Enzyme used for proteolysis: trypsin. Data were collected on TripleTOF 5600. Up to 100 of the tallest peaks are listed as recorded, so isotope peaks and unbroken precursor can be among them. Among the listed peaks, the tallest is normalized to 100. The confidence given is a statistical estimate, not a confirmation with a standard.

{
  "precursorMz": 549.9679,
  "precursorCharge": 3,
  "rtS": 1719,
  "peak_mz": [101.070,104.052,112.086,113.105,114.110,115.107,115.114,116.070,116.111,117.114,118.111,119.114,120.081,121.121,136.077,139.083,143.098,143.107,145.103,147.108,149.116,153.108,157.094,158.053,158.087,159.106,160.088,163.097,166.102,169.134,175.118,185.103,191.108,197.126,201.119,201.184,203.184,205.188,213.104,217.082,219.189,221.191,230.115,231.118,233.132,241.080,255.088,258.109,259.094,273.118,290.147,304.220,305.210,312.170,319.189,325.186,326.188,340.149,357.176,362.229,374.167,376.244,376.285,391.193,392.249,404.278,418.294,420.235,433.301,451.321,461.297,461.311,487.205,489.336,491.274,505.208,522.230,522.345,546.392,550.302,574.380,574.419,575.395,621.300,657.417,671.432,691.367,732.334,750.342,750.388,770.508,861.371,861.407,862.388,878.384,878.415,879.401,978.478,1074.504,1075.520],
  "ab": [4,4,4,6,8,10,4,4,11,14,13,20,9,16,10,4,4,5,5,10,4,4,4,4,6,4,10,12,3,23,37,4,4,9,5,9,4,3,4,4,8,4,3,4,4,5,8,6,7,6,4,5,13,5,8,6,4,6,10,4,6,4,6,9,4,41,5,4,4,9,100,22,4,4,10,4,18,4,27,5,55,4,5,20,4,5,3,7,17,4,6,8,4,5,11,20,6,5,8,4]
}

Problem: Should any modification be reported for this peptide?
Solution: Yes (an iTRAQ 8-plex tag on the N-terminus).

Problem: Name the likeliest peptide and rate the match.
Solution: (itraq8)-VGIPVQEVMTDR
Match confidence: 99%

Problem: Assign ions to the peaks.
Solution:
  101.070 imm. Q
  104.052 imm. M
  112.086 imm. R-NH3
  113.105 reporter ion
  114.110 reporter ion
  115.107 reporter ion
  115.114 reporter ion
  116.111 reporter ion
  117.114 reporter ion
  118.111 reporter ion
  119.114 reporter ion
  121.121 reporter ion
  169.134 internal PV-CO
  175.118 y1
  197.126 internal PV
  217.082 internal TD
  230.115 internal QE-CO
  258.109 internal QE
  273.118 y2-NH3
  290.147 y2
  305.210 tag ion
  325.186 internal PVQ
  357.176 internal VQE
  374.167 y3-NH3
  376.285 a1
  391.193 y3
  404.278 b1
  433.301 a2
  461.297 b2
  505.208 y4-NH3
  522.230 y4
  546.392 a3
  574.380 b3
  621.300 y5
  671.432 b4
  732.334 y6-H2O
  750.342 y6
  770.508 b5
  861.371 y7-NH3
  878.415 y7
  1074.504 y9

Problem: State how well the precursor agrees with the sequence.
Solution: The calculated m/z is 549.9729, so the error is -9.1 ppm.